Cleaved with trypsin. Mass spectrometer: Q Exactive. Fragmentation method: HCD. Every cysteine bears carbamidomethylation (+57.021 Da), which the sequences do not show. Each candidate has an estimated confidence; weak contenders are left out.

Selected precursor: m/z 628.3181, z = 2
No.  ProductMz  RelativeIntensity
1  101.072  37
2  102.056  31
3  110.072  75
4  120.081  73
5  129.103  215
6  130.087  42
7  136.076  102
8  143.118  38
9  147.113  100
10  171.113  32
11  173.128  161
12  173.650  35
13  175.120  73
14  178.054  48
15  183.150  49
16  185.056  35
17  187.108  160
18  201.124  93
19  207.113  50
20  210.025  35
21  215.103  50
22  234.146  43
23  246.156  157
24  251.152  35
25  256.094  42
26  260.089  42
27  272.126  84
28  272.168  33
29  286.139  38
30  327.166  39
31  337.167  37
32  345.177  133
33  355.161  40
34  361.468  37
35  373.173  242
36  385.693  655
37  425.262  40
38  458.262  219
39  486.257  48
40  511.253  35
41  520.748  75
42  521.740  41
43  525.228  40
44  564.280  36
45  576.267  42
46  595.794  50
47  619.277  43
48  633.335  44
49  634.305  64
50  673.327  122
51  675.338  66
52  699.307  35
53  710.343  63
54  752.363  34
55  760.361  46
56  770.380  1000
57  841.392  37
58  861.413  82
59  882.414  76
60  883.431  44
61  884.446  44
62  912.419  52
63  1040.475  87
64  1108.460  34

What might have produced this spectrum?
LSDGLPPGASDAR (0.99)

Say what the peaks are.
770.380	y8
385.693	y8^2
373.173	b4
458.262	a5
173.128	a2
246.156	y2
345.177	a4
673.327	y7
201.124	b2
175.120	y1
486.257	b5
260.089	internal-SDG
355.161	b4-H2O
525.228	internal-PPGASD
143.118	internal-GL-CO
286.139	internal-DGL
337.167	y7^2
752.363	y8-H2O
171.113	internal-GL